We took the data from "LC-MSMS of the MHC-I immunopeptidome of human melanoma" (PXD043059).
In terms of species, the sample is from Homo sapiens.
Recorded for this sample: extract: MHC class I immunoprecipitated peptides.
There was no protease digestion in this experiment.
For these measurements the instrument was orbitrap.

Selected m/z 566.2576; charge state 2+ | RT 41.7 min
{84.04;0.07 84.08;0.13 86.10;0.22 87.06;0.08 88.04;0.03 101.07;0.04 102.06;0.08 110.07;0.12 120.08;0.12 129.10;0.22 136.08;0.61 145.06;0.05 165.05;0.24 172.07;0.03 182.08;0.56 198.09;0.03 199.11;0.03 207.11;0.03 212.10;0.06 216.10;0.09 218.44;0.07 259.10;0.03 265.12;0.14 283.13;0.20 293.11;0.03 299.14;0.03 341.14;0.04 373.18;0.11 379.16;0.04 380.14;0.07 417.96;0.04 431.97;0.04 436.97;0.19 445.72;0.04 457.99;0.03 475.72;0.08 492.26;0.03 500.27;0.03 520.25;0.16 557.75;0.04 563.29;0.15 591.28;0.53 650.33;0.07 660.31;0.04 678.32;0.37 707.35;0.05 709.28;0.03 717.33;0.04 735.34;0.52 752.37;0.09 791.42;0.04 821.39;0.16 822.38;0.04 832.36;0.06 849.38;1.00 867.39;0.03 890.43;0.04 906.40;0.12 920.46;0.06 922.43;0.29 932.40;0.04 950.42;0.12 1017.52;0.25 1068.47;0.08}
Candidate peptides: {"RSEFASGNTY": 0.99}
Mods: none | Chemical formula: C48H70N14O18 | Calculated mass: 1130.4993 Da | Precursor mass error: +1.2 ppm | Bond coverage: 7 of 9 | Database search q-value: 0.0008 | Species: Homo sapiens | Precursor neutral mass: 1130.501 Da | Order not fixed by the main ion series: R1-E3
Ions assigned: immonium E-H2O (84.04), immonium N (87.06), immonium E (102.06), immonium F (120.08), immonium Y (136.08), SG internal (145.06), GN internal (172.07), y1 (182.08), NT-H2O internal (198.09), NT internal (216.10), SGN internal (259.10), y2-H2O (265.12), y2 (283.13), b3 (373.18), y3-H2O (379.16), y3-NH3 (380.14), b9++ (475.72), a4 (492.26), b4 (520.25), a5 (563.29), b5 (591.28), a6 (650.33), b6-H2O (660.31), b6 (678.32), a7 (707.35), b7-H2O (717.33), b7 (735.34), a8 (821.39), b8-NH3 (832.36), b8 (849.38), b9 (950.42)